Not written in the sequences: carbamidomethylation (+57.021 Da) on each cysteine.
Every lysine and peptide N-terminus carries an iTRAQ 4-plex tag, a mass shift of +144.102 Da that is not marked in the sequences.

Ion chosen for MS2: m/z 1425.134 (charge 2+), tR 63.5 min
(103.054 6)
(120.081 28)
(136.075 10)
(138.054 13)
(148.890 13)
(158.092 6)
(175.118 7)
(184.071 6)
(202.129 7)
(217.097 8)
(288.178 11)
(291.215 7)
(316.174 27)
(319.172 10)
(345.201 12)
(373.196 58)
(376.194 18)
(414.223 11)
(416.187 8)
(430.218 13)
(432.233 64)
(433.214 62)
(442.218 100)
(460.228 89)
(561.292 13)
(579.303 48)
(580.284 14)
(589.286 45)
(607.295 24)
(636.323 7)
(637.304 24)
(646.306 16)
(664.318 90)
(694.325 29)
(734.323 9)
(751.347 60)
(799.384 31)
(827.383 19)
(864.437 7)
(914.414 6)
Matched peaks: 120.081 [imm(F)], 136.075 [imm(Y)], 158.092 [y(1)-NH3+], 175.118 [y(1)+], 202.129 [b(1)+], 288.178 [a(3)+], 316.174 [b(3)+], 319.172 [y(3)+], 345.201 [a(4)+], 373.196 [b(4)+], 376.194 [y(4)+], 416.187 [y(5)-NH3+], 432.233 [a(5)+], 433.214 [y(5)+], 442.218 [b(5)-H2O+], 460.228 [b(5)+], 579.303 [a(6)+], 580.284 [y(6)+], 589.286 [b(6)-H2O+], 607.295 [b(6)+], 636.323 [a(7)+], 637.304 [y(7)+], 646.306 [b(7)-H2O+], 664.318 [b(7)+], 694.325 [y(8)+], 734.323 [y(9)-NH3+], 751.347 [y(9)+], 799.384 [a(8)+], 827.383 [b(8)+], 864.437 [y(10)+], 914.414 [b(9)+]
Call: GGGGSFGYSYGGGSGGGFSASSLGGGFGGGSR 99%
Mods: only the fixed ones
Elemental formula: C119[13C]3H173N36[15N]O43
Matched intensity: 91%
Bonds covered: 17 of 31
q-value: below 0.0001
Taxon: Homo sapiens
Measured neutral mass: 2848.253 Da

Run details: Biological source: Homo sapiens. The study examines the proteomic basis of intracranial aneurysm formation, rupture and subsequent cerebral vasospasm. Pooled brain vessel tissue and serum from three patient subgroups with intracranial aneurysm and a control group without cerebrovascular disorder were compared by iTRAQ labelling, with each run holding all four groups. Experimental condition: material: brain vessel tissue; groups in itraq mix: control and three intracranial aneurysm subgroups (pooled). Digestion: trypsin. MS instrument: LTQ Orbitrap | fragmentation: HCD.